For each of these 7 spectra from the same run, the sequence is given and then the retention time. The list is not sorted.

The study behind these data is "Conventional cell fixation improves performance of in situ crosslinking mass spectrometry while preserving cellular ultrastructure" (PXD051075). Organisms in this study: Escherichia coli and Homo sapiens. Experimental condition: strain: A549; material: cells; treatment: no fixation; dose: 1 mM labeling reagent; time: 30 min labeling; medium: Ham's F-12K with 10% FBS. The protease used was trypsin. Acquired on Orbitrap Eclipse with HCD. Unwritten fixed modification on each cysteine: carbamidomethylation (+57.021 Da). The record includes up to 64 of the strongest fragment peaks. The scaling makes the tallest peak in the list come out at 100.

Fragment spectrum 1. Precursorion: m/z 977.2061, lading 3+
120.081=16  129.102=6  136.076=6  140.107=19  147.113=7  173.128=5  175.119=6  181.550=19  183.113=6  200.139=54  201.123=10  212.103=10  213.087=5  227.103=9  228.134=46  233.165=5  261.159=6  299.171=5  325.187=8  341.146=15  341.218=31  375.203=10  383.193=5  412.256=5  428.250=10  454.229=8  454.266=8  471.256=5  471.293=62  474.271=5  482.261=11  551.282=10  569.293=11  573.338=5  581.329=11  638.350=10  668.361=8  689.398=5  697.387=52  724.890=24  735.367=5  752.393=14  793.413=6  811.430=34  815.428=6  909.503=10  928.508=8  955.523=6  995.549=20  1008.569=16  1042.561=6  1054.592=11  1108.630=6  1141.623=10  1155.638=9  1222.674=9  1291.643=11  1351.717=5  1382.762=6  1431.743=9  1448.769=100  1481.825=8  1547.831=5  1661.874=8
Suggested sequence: NLISPDLGVVFLNVPENLK(prop)NPEPNIK
Reliability: very likely
Marked peaks: 120.081 -> Imm-F, 129.102 -> y1-H2O, 147.113 -> y1, 173.128 -> IS-CO internal, 183.113 -> IS-H2O internal, 200.139 -> a2, 201.123 -> IS internal, 212.103 -> NP internal, 213.087 -> PD internal, 227.103 -> PE internal, 228.134 -> b2, 233.165 -> FL-CO internal, 261.159 -> FL internal, 299.171 -> K(prop)N internal, 325.187 -> PNI internal, 341.146 -> PEN internal, 341.218 -> b3, 375.203 -> FLN internal, 383.193 -> PDLG internal, 412.256 -> NLK(prop) internal, 428.250 -> b4, 454.229 -> PENL internal, 454.266 -> y4-NH3, 471.293 -> y4, 474.271 -> VFLN internal, 482.261 -> PDLGV internal, 551.282 -> PEPNI internal, 581.329 -> PDLGVV internal, 638.350 -> PENLK(prop) internal, 697.387 -> y6, 724.890 -> y12++, 752.393 -> PENLK(prop)N internal, 793.413 -> b8-NH3, 811.430 -> y7, 909.503 -> b9, 995.549 -> y8, 1008.569 -> b10, 1108.630 -> y9, 1155.638 -> b11, 1222.674 -> y10, 1351.717 -> y11, 1382.762 -> b13, 1431.743 -> y12-NH3, 1448.769 -> y12, 1481.825 -> b14, 1547.831 -> y13, 1661.874 -> y14
Retention time: 200.6 min

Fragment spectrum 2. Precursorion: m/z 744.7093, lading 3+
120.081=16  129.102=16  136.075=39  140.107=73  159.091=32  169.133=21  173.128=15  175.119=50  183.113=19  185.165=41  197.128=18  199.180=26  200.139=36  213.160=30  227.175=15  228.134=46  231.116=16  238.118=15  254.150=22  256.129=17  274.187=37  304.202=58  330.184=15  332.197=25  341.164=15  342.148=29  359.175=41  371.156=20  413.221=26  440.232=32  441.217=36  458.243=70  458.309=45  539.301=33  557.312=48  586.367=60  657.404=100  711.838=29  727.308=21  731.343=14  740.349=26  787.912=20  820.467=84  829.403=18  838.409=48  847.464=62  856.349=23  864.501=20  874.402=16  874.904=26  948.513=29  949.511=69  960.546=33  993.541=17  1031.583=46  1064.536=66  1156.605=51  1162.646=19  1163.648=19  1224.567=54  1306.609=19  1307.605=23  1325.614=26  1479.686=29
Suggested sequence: QVMVVPVGPTCDEYAQK(prop)VR
Reliability: very likely
Marked peaks: 136.075 -> Imm-Y, 169.133 -> VP-CO internal, 175.119 -> y1, 197.128 -> VP internal, 200.139 -> a2, 228.134 -> b2, 231.116 -> VM internal, 238.118 -> GPT-H2O internal, 254.150 -> PVG internal, 256.129 -> GPT internal, 274.187 -> y2, 330.184 -> VMV internal, 341.164 -> b3-H2O, 342.148 -> b3-NH3, 359.175 -> b3, 440.232 -> b4-H2O, 441.217 -> b4-NH3, 458.243 -> b4, 458.309 -> y3, 539.301 -> b5-H2O, 557.312 -> b5, 586.367 -> y4, 657.404 -> y5, 711.838 -> y11++, 731.343 -> y12-H2O++, 740.349 -> y12++, 820.467 -> y6, 829.403 -> y14-H2O++, 838.409 -> y14++, 949.511 -> y7, 1064.536 -> y8, 1224.567 -> y9, 1307.605 -> y10-H2O, 1325.614 -> y10, 1479.686 -> y12
Retention time: 122.7 min

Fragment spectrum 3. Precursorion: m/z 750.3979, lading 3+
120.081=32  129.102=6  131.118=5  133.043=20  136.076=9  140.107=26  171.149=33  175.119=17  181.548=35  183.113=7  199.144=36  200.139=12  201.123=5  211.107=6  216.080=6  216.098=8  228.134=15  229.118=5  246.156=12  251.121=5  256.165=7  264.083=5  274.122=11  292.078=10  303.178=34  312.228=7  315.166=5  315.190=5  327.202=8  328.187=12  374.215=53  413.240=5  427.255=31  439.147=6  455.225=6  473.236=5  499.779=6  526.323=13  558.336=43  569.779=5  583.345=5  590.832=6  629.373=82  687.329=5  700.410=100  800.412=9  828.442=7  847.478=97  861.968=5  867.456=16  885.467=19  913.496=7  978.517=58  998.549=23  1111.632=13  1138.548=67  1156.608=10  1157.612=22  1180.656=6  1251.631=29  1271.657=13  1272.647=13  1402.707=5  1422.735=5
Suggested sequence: VVLDVGSGTGILCMFAAK(prop)AGAR
Reliability: very likely
Marked peaks: 120.081 -> Imm-F, 133.043 -> Imm-C(cam), 171.149 -> a2, 175.119 -> y1, 199.144 -> b2, 201.123 -> LD-CO internal, 216.098 -> GTG internal, 229.118 -> LD internal, 246.156 -> y2, 256.165 -> AK(prop) internal, 264.083 -> CM-CO internal, 274.122 -> LC internal, 292.078 -> CM internal, 303.178 -> y3, 312.228 -> b3, 315.190 -> y6++, 327.202 -> AAK(prop) internal, 328.187 -> VLD internal, 374.215 -> y4, 427.255 -> b4, 439.147 -> CMF internal, 526.323 -> b5, 558.336 -> y5, 569.779 -> y10++, 583.345 -> b6, 629.373 -> y6, 700.410 -> y7, 828.442 -> b9, 847.478 -> y8, 867.456 -> b10-H2O, 885.467 -> b10, 978.517 -> y9, 998.549 -> b11, 1111.632 -> b12, 1138.548 -> y10, 1251.631 -> y11, 1271.657 -> b13, 1402.707 -> b14
Retention time: 197.8 min

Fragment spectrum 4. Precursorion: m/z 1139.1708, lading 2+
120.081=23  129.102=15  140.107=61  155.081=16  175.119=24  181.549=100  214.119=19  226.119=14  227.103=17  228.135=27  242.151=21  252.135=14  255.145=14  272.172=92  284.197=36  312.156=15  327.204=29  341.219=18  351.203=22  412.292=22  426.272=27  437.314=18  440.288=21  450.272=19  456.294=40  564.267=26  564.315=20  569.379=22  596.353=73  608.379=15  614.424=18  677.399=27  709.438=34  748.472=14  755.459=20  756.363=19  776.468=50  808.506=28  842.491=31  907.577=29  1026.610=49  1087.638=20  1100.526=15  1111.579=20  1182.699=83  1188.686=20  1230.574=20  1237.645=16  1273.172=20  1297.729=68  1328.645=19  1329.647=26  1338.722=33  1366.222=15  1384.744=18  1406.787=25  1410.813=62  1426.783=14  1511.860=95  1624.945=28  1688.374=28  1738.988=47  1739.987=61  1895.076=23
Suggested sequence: LGLVGVNLTLDGVK(prop)SWLK(prop)PR
Reliability: very likely
Marked peaks: 175.119 -> y1, 214.119 -> VN internal, 228.135 -> NL internal, 255.145 -> y2-NH3, 272.172 -> y2, 284.197 -> b3, 327.204 -> VNL internal, 341.219 -> GVK(prop) internal, 412.292 -> a5, 440.288 -> b5, 456.294 -> y3, 569.379 -> y4, 748.472 -> b8-H2O, 755.459 -> y5, 842.491 -> y6, 1026.610 -> y7, 1182.699 -> y9, 1297.729 -> y10, 1410.813 -> y11, 1511.860 -> y12, 1624.945 -> y13, 1738.988 -> y14, 1739.987 -> y14 isotope, 1895.076 -> y16
Retention time: 211.5 min

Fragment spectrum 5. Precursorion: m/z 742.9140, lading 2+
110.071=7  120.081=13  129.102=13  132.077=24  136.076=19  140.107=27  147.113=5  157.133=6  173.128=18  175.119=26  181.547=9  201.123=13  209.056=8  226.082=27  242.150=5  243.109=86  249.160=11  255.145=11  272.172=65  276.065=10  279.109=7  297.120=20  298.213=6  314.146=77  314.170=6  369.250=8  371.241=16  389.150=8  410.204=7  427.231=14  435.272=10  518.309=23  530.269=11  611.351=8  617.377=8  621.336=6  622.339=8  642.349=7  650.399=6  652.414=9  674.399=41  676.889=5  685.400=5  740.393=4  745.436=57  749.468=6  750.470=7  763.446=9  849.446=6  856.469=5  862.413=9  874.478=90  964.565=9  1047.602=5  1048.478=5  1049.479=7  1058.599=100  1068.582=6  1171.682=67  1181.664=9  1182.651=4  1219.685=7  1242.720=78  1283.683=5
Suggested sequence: NQALK(prop)EAGVFVPR
Reliability: very likely
Marked peaks: 120.081 -> Imm-F, 175.119 -> y1, 226.082 -> b2-NH3, 243.109 -> b2, 255.145 -> y2-NH3, 272.172 -> y2, 297.120 -> b3-NH3, 298.213 -> LK(prop) internal, 314.146 -> b3, 314.170 -> K(prop)E internal, 369.250 -> ALK(prop) internal, 371.241 -> y3, 410.204 -> b4-NH3, 427.231 -> b4, 518.309 -> y4, 611.351 -> b5, 617.377 -> y5, 674.399 -> y6, 676.889 -> y12-H2O++, 740.393 -> b6, 745.436 -> y7, 856.469 -> y8-H2O, 874.478 -> y8, 1058.599 -> y9, 1171.682 -> y10, 1242.720 -> y11
Retention time: 106.2 min

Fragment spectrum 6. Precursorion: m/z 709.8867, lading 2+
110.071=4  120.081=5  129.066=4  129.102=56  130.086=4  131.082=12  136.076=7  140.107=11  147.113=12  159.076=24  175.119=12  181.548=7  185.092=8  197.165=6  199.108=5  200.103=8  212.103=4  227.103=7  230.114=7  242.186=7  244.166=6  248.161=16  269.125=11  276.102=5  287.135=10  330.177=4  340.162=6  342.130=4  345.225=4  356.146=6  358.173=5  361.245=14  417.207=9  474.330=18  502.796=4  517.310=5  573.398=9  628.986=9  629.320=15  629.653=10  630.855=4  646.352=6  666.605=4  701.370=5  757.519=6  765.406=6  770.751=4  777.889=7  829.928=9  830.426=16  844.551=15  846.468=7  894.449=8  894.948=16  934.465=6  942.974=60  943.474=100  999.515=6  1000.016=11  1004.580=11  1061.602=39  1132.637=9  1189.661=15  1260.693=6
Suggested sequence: SAAGAGCSK(prop)VLLTK
Reliability: very likely
Marked peaks: 129.102 -> y1-H2O, 130.086 -> y1-NH3, 131.082 -> a2, 147.113 -> y1, 159.076 -> b2, 200.103 -> AAG internal, 212.103 -> b3-H2O, 230.114 -> b3, 248.161 -> y2, 269.125 -> b4-H2O, 287.135 -> b4, 330.177 -> a5, 340.162 -> b5-H2O, 358.173 -> b5, 361.245 -> y3, 474.330 -> y4, 502.796 -> y8++, 573.398 -> y5, 630.855 -> y12++, 701.370 -> prec-NH3++, 757.519 -> y6, 844.551 -> y7, 1004.580 -> y8, 1061.602 -> y9, 1132.637 -> y10, 1189.661 -> y11, 1260.693 -> y12
Retention time: 68.7 min

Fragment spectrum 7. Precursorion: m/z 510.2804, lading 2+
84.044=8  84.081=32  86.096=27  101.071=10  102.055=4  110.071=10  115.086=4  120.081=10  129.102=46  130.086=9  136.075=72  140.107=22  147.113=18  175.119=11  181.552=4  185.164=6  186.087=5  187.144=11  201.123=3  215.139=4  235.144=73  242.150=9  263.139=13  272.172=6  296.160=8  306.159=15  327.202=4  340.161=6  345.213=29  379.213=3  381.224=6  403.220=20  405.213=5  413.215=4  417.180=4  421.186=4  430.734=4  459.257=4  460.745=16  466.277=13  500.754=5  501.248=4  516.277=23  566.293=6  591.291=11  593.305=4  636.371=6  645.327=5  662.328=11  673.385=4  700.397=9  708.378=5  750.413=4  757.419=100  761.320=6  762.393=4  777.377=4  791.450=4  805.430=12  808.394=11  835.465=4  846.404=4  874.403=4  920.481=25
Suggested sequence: VYGK(prop)GNPTK
Reliability: very likely
Marked peaks: 84.081 -> Imm-K-NH3, 129.102 -> y1-H2O, 130.086 -> y1-NH3, 136.075 -> Imm-Y, 147.113 -> y1, 235.144 -> a2, 242.150 -> GK(prop) internal, 263.139 -> b2, 327.202 -> y3-H2O, 345.213 -> y3, 379.213 -> y7++, 405.213 -> YGK(prop) internal, 413.215 -> GK(prop)GN internal, 459.257 -> y4, 460.745 -> y8++, 516.277 -> y5, 700.397 -> y6, 757.419 -> y7, 920.481 -> y8
Retention time: 28.5 min